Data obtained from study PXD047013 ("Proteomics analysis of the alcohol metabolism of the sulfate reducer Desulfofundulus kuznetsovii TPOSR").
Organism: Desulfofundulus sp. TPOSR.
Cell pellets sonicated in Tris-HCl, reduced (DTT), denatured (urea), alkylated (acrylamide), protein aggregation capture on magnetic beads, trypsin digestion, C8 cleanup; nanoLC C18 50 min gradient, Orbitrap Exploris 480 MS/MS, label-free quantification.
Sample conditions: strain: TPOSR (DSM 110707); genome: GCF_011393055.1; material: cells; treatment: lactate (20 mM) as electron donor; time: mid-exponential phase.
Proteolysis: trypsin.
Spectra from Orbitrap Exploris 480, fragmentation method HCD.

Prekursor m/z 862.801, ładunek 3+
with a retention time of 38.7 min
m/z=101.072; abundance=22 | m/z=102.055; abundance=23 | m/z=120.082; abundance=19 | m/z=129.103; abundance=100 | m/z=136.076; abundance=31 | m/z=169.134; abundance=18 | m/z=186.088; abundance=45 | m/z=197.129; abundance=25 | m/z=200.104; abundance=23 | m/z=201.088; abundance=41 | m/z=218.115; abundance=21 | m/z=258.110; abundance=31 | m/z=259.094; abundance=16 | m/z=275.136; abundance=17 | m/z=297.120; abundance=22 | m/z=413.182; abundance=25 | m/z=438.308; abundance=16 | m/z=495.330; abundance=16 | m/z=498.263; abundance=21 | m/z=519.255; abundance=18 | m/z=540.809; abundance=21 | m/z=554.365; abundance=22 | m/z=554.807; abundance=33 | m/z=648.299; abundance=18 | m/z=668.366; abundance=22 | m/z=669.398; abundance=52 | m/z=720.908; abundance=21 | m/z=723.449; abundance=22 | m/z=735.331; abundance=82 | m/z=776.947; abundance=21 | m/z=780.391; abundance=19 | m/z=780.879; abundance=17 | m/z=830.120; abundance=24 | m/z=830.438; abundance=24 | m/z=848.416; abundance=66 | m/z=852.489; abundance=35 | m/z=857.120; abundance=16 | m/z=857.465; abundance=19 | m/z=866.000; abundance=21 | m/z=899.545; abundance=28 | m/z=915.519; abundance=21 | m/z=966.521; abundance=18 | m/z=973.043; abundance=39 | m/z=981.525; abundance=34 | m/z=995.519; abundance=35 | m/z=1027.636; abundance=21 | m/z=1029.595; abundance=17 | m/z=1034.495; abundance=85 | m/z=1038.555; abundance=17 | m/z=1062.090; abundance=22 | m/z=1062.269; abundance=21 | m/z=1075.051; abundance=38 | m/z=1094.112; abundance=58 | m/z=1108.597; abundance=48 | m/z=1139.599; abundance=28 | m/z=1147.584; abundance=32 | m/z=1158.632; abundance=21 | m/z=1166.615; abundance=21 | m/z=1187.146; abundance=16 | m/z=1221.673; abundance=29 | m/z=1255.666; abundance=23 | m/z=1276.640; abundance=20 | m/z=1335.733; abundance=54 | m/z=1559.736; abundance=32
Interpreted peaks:
519.255 y4
648.299 y5 +E
735.331 y6 +S
848.416 y7 +L
1034.495 y8 +W
1147.584 y9 +I
1276.640 y10 +E
1559.736 y12 +PW
780.391 y12++
1075.051 y17++
197.129 b2 +VP
438.308 b4 +LK
899.545 b8
1027.636 b9 +K
776.947 b13++
169.134 a2
857.120 precursor-NH3+++
413.182 int. PWE
101.072 immonium Q
102.055 immonium E
136.076 immonium Y
ID: VPLKYQGLKPWEIWLSESQER 99%
Formula: C121H184N30O33
Calculated mass: 2585.3642 Da
Intensity explained: 35%
Bonds covered: 11 of 20
From protein: Phosphoribosylformylglycinamidine synthase subunit PurL (purL, A0A1M6J4M5)
Neutral mass: 2585.381 Da
Order taken from the database: V1-P2, L3-K4, Y5-L8, P10-W11, S18-R21